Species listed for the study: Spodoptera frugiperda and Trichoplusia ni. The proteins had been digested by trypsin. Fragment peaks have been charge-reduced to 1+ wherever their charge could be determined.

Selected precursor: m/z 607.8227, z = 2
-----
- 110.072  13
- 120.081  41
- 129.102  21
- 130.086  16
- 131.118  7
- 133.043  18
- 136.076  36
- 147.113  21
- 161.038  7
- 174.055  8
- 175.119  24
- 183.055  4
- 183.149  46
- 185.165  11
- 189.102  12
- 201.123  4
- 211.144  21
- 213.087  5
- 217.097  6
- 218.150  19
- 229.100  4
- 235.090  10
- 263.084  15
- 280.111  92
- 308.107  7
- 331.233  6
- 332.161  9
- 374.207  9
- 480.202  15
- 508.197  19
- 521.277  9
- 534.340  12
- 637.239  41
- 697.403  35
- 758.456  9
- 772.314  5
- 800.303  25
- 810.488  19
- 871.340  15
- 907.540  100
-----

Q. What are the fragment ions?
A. y7 at 907.540, a2 at 280.111, PL-CO internal at 183.149, immonium F at 120.081, immonium Y at 136.076, y5 at 697.403, y1 at 175.119, PL internal at 211.144, y6 at 810.488, a1 at 133.043, y4 at 534.340, PLY internal at 374.207, FPLY internal at 521.277, b2 at 308.107

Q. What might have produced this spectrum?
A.
* C(+57.02)FPLYFIVR, 99%

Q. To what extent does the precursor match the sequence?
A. Referenced to the computed m/z of 607.8232, the error is -0.8 ppm.